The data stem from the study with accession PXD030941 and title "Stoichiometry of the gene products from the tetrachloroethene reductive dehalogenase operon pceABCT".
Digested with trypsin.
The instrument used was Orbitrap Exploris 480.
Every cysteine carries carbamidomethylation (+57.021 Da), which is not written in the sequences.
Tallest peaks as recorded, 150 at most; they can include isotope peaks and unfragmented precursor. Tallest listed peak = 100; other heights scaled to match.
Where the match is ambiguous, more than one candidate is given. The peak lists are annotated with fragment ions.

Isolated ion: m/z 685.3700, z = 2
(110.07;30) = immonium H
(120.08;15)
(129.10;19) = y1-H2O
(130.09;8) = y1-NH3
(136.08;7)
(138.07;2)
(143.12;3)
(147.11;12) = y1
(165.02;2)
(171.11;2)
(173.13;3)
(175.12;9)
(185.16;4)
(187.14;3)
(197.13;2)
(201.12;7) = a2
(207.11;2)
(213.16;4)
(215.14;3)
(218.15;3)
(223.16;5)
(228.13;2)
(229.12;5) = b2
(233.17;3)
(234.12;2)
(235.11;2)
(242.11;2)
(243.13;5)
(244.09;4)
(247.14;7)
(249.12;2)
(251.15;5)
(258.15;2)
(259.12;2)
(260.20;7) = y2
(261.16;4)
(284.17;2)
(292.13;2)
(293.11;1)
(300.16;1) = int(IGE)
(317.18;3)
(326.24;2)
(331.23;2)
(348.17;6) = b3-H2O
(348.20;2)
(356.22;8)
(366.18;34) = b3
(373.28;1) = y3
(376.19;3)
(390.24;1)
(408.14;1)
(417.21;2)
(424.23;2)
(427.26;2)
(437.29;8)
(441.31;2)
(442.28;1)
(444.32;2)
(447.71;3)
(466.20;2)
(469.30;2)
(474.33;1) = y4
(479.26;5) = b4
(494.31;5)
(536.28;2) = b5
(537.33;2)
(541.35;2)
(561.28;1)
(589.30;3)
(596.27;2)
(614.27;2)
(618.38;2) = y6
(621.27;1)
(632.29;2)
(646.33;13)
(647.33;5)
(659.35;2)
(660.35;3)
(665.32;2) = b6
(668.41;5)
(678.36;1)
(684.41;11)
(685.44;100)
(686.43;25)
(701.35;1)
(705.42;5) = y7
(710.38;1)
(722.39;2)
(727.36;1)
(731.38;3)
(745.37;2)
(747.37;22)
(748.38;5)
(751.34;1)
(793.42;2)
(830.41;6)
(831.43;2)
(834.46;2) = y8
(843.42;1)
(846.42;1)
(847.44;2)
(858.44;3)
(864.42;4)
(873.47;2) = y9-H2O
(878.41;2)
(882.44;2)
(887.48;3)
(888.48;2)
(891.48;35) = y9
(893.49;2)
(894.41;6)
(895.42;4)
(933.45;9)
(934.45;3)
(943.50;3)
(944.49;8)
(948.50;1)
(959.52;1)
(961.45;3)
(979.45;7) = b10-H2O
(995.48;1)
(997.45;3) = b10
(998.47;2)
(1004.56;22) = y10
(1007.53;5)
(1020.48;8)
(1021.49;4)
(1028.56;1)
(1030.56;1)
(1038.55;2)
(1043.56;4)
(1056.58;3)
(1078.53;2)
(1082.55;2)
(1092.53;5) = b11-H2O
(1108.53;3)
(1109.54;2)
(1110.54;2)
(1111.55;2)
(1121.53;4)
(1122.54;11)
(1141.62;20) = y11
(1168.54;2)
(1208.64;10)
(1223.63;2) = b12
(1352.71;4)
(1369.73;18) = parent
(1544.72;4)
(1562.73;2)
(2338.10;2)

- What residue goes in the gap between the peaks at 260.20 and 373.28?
  The residue matching the gap of 113.08 is leucine or isoleucine (L/I), residue mass 113.08.

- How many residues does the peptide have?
  The peptide has 13 residues.

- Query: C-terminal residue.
  Lysine, i.e. K.

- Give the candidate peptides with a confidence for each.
  DLHIGESGSTLLK, very high, 99%

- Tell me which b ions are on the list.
  b2, b3, b4, b5, b6, b10 and b12.

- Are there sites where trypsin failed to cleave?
  Missed cleavages: none.

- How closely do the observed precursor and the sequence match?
  The mass error is +0.4 ppm, as the calculated m/z is 685.3697.